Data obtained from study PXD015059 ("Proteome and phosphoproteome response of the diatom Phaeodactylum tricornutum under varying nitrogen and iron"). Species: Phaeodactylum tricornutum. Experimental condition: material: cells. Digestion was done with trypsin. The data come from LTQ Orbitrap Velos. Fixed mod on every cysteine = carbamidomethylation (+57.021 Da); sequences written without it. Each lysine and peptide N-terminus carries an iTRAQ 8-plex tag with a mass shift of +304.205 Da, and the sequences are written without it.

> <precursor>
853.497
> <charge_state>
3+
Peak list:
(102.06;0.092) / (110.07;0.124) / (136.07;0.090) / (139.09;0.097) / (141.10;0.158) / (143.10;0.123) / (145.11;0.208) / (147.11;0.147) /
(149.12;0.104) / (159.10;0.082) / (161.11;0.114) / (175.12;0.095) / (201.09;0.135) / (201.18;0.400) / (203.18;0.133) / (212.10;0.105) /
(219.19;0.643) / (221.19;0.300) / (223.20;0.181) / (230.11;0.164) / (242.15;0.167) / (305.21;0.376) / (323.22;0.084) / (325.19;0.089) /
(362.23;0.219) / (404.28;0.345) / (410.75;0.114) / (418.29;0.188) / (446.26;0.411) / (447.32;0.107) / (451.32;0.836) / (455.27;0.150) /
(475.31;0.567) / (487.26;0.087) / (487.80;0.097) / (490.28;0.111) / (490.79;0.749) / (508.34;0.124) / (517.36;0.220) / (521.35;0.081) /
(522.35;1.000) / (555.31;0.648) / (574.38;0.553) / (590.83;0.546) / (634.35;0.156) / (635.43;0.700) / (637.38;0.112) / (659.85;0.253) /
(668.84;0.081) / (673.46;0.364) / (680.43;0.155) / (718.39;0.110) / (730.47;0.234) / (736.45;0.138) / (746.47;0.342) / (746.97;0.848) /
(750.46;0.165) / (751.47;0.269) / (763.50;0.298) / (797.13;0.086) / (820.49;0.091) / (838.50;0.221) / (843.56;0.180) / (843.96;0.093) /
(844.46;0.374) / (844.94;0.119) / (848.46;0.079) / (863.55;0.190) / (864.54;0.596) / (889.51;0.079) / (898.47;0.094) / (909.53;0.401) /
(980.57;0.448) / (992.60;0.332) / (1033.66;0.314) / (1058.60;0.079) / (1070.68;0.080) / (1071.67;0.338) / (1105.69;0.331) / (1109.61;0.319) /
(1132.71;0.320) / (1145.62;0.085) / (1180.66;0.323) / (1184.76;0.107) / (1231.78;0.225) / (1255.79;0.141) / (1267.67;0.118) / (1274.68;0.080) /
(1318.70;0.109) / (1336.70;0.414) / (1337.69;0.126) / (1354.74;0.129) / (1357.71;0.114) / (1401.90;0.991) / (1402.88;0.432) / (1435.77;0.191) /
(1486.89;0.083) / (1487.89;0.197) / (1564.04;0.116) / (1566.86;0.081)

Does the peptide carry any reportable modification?
No modifications to list.

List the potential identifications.
1. VLYASAAEASSVLQTQIAK, 99%

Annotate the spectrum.
102.06 E immonium | 136.07 Y immonium | 212.10 internal ASA-H2O | 230.11 internal ASA | 305.21 cleaved tag | 404.28 b(1) | 451.32 y(1) | 487.80 y(6)-H2O++ | 517.36 b(2) | 522.35 y(2) | 635.43 y(3) | 637.38 y(9)-H2O++ | 680.43 b(3) | 746.47 y(4)-NH3 | 751.47 b(4) | 763.50 y(4) | 820.49 b(5)-H2O | 838.50 b(5) | 864.54 y(5) | 909.53 b(6) | 980.57 b(7) | 992.60 y(6) | 1105.69 y(7) | 1109.61 b(8) | 1180.66 b(9) | 1267.67 b(10) | 1336.70 b(11)-H2O | 1354.74 b(11) | 1435.77 b(12)-H2O | 1566.86 b(13)

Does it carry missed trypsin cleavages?
No site was missed.

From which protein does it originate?
Uncharacterized protein (PHATRDRAFT_47811, B7G500), residues 153 to 171.